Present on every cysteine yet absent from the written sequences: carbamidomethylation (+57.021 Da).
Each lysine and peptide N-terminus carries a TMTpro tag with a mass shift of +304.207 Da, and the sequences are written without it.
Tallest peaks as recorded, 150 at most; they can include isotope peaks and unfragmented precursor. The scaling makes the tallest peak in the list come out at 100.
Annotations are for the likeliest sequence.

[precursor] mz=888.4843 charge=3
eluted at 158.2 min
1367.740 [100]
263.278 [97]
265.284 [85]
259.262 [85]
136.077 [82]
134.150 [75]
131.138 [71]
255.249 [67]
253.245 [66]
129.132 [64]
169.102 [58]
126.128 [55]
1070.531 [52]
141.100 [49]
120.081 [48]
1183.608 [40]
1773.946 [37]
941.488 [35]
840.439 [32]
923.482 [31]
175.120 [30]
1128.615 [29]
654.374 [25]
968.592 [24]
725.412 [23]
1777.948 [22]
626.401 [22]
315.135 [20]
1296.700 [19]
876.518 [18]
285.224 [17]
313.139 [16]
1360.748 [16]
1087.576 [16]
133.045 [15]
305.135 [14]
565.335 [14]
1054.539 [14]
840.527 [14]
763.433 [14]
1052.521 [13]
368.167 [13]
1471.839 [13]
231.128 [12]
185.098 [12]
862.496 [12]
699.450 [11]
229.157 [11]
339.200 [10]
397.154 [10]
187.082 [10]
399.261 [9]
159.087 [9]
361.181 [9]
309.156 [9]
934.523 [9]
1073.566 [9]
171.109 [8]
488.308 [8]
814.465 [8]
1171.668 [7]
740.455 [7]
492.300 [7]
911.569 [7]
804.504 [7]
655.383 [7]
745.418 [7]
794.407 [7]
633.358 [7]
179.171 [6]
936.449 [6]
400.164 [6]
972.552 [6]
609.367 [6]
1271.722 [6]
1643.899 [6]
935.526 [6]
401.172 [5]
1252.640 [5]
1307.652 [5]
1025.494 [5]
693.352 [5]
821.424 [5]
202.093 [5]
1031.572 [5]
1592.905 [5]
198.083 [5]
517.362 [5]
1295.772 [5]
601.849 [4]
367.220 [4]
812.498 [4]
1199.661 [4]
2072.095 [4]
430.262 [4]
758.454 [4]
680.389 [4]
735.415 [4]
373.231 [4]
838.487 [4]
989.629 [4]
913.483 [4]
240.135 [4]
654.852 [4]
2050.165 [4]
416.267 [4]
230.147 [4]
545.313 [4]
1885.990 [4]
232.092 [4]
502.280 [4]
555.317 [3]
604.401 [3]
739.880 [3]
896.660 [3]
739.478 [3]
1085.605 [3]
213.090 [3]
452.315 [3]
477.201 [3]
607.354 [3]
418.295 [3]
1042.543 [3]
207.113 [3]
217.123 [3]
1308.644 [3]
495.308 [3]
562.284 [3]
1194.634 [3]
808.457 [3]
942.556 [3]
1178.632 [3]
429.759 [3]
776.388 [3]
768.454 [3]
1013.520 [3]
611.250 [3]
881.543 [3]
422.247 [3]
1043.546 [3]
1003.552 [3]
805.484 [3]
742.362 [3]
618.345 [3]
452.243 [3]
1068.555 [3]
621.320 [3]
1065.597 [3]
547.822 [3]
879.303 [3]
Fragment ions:
175.120 y1+
626.401 y6+
739.478 y7+
840.527 y8+
911.569 y9+
968.592 y10+
1128.615 y11+
1199.661 y12+
1367.740 y14+
654.374 b3+
725.412 b4+
840.439 b5+
941.488 b6+
1070.531 b7+
1183.608 b8+
1296.700 b9+
609.367 y6-NH3+
923.482 b6-H2O+
1052.521 b7-H2O+
240.135 internal PAA
339.200 internal PALG
400.164 internal PAAC
136.077 imm Y
126.128 reporter ion
129.132 reporter ion
131.138 reporter ion
134.150 reporter ion
655.383 b3+ M+1
Leading candidate: VSYADTELIPAACGATLPALGLR
Probability: 0.99
Formula: C112[13C]7H196N28[15N]2O36S
Mass error: -0.5 ppm
Intensity explained: 40%
Backbone bonds with an ion: 15 of 22
Observed mass: 2662.431 Da
Cleavage: one end was not made by the enzyme

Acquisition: The sample material stems from Cricetulus griseus. Conditions of this sample: run type: fraction series; strain: CHO-K1 GS; material: cells; extract: tryptic peptides, high pH reversed-phase fraction; fraction: fraction 3. Protease used: trypsin. Recorded on timsTOF Pro.